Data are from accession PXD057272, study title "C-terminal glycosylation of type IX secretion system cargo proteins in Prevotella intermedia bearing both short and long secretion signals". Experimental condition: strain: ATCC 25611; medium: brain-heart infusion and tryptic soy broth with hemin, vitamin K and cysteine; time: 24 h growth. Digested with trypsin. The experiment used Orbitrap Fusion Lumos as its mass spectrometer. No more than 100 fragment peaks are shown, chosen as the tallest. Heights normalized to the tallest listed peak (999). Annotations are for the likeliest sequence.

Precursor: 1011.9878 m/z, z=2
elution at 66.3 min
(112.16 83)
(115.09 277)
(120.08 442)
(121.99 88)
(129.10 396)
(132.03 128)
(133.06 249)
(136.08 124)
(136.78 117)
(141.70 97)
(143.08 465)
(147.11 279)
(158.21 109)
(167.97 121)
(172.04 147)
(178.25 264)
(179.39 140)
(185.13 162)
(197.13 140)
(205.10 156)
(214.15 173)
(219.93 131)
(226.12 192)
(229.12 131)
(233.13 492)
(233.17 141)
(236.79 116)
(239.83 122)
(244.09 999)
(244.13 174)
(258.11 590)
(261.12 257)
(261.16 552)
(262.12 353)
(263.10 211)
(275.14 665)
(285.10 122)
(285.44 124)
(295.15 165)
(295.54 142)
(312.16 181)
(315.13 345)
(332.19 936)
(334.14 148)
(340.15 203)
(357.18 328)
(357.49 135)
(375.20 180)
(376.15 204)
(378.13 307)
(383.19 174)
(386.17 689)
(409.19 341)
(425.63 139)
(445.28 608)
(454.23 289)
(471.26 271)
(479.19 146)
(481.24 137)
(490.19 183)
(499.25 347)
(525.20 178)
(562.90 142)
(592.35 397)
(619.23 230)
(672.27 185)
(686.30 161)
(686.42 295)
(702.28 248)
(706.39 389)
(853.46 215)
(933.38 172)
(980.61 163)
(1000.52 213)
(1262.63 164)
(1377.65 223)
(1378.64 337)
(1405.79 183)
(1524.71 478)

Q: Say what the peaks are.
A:
* 115.09 = a2
* 120.08 = imm F
* 129.10 = y1-H2O
* 143.08 = b2
* 147.11 = y1
* 244.13 = y2-NH3
* 258.11 = b3
* 261.16 = y2
* 315.13 = int ADQ
* 332.19 = y3
* 357.18 = int DQL
* 375.20 = int NFI
* 378.13 = int FDD
* 386.17 = b4
* 409.19 = int FFN
* 445.28 = y4
* 471.26 = a5
* 481.24 = b5-H2O
* 499.25 = b5
* 525.20 = int FDDF
* 592.35 = y5
* 706.39 = y6
* 853.46 = y7
* 1000.52 = y8
* 1262.63 = y10
* 1377.65 = y11
* 1524.71 = y12

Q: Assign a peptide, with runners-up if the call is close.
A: AADQLFDDFFFNFIANK
Confidence: confident

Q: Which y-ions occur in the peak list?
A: y1, y2, y3, y4, y5, y6, y7, y8, y10, y11 and y12.

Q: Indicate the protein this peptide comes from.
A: DUF4348 domain-containing protein (CTM62_12010, A0A2D3LA70), residues 62 to 78; the same sequence is also encoded elsewhere (other genes: 8).